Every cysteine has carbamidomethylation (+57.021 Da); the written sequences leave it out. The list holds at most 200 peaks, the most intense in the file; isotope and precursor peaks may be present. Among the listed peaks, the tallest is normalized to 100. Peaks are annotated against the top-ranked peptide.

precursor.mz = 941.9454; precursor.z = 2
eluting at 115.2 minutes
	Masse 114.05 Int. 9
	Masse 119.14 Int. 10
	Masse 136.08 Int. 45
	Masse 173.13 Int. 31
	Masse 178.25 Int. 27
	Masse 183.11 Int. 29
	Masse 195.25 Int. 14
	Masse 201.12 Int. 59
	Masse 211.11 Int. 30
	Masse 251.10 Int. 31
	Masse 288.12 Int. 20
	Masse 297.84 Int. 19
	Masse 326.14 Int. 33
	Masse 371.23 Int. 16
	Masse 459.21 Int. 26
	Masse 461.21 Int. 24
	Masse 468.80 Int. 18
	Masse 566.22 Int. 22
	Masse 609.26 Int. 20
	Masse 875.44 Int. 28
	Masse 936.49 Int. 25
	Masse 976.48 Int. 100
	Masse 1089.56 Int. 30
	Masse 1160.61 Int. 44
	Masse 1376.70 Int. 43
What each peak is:
  875.44 y7
  976.48 y8 +T
  1089.56 y9 +I
  1160.61 y10 +A
  1376.70 y12 +SE
  371.23 y3-H2O
  211.11 b2-H2O
  326.14 b3-H2O
  201.12 a2
  251.10 int YS
  288.12 int SEA
  459.21 int ITDE
  136.08 Imm-Y
First choice: EVDYSEAITDEIEEIK
Posterior probability: 90%
Elemental formula: C81H127N17O34 | Precursor mass error: +1.7 ppm | Precursor neutral mass: 1881.876 Da | Residues whose order the peaks leave open: E1-Y4, S5-E6, D10-K16

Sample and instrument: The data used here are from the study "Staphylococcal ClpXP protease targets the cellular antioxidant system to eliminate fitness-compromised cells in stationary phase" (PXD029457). The sample was sourced from Staphylococcus aureus. Digest: trypsin. The experiment used Orbitrap Fusion Lumos as its mass spectrometer.